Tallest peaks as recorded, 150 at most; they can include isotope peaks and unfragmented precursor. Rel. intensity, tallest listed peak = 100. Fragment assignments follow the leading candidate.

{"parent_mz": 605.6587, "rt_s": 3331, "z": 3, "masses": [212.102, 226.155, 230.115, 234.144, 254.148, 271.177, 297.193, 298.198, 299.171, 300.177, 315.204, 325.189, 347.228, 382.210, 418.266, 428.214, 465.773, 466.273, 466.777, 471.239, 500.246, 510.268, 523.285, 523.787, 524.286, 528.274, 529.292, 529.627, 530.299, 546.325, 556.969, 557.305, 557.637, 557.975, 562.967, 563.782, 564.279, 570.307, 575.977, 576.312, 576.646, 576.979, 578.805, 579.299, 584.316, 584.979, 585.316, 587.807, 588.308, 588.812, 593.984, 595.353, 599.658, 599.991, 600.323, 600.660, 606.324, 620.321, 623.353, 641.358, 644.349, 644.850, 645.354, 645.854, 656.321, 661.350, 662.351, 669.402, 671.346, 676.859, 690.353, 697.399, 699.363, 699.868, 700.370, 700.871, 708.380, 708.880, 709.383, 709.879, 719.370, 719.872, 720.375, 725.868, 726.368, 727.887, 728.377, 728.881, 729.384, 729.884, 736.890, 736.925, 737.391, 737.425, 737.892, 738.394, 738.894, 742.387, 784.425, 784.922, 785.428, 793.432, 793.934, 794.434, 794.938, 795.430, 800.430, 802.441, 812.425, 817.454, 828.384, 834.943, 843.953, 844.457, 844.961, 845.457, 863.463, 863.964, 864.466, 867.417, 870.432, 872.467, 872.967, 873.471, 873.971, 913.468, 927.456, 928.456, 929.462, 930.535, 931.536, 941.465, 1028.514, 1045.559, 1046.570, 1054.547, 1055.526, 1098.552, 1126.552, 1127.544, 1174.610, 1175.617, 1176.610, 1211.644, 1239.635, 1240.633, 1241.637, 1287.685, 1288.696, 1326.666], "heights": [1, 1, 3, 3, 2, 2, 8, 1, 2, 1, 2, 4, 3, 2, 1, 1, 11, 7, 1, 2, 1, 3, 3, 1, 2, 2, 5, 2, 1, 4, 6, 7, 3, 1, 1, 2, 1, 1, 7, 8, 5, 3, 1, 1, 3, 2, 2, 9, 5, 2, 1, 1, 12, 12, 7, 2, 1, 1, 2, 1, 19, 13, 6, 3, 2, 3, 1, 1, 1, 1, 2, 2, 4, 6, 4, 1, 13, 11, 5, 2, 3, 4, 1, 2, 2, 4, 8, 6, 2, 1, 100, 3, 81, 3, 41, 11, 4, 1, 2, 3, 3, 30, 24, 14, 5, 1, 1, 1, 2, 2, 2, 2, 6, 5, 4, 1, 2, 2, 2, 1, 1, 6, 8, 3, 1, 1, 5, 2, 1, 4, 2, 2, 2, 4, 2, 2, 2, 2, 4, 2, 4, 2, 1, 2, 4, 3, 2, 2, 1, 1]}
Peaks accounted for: 234.144 y2, 347.228 y3, 418.266 y4, 546.325 y5, 661.350 y6, 817.454 y7, 930.535 y8, 465.773 y8++, 1045.559 y9, 523.285 y9++, 1174.610 y10, 587.807 y10++, 1287.685 y11, 644.349 y11++, 708.380 y12++, 736.890 y13++, 793.432 y14++, 843.953 y15++, 872.467 y16++, 230.115 b3, 528.274 b6, 641.358 b7, 699.363 b13++, 834.943 b16++, 529.292 y5-NH3, 800.430 y7-NH3, 578.805 y10-H2O++, 579.299 y10-NH3++, 699.868 y12-NH3++, 727.887 y13-H2O++, 728.377 y13-NH3++, 784.425 y14-H2O++, 784.922 y14-NH3++, 863.463 y16-H2O++, 212.102 b3-H2O, 325.189 b4-H2O, 382.210 b5-H2O, 510.268 b6-H2O, 623.353 b7-H2O, 867.417 b9-H2O, 690.353 b13-H2O++, 725.868 b14-H2O++, 726.368 b14-NH3++, 599.658 prec-H2O+++, 299.171 int LGQ, 428.214 int GQLE, 500.246 int DLRD, 300.177 int LGQ M+1, 466.273 y8++ M+1, 466.777 y8++ M+2, 523.787 y9++ M+1, 530.299 y5-NH3 M+1, 588.308 y10++ M+1, 588.812 y10++ M+2, 599.991 prec-H2O+++ M+1, 600.323 prec-H2O+++ M+2, 600.660 prec-H2O+++ M+3, 644.850 y11++ M+1, 645.354 y11++ M+2, 645.854 y11++ M+3, 662.351 y6 M+1, 700.370 y12-NH3++ M+1, 700.871 y12-NH3++ M+2, 708.880 y12++ M+1, 709.383 y12++ M+2, 709.879 y12++ M+3, 728.881 y13-NH3++ M+1, 729.384 y13-NH3++ M+2, 729.884 y13-NH3++ M+3, 737.391 y13++ M+1, 737.892 y13++ M+2, 738.394 y13++ M+3, 785.428 y14-NH3++ M+1, 793.934 y14++ M+1, 794.434 y14++ M+2, 794.938 y14++ M+3, 844.457 y15++ M+1, 844.961 y15++ M+2, 845.457 y15++ M+3, 863.964 y16-H2O++ M+1, 864.466 y16-H2O++ M+2, 872.967 y16++ M+1, 873.471 y16++ M+2, 873.971 y16++ M+3, 931.536 y8 M+1, 1046.570 y9 M+1, 1175.617 y10 M+1, 1288.696 y11 M+1
Sequence: AGTLGQLEDLRDQALSK
Confidence: almost certain
Modified residues: none; Chemical formula: C76H131N23O28; Precursor error: +0.5 ppm; Explained intensity: 81%; Bond coverage: 16 of 16; Precursor neutral mass: 1813.954 Da

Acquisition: Organism: Adineta vaga. The sample: material: whole animal soluble protein extract. The peptides result from digestion with trypsin. Spectrometer: timsTOF Pro.